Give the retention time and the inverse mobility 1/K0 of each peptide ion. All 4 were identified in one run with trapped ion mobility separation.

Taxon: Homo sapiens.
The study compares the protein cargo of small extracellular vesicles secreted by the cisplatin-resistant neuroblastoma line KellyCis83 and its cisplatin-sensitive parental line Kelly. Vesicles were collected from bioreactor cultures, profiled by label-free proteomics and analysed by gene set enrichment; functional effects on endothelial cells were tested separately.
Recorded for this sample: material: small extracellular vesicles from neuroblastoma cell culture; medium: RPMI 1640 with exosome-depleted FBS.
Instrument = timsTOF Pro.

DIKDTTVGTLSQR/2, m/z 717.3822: 20.7 min, 1/K0 1.006
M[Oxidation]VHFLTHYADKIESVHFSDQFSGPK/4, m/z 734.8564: 33.3 min, 1/K0 0.974
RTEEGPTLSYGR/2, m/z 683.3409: 14.2 min, 1/K0 0.965
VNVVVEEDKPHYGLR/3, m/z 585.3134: 20.2 min, 1/K0 0.895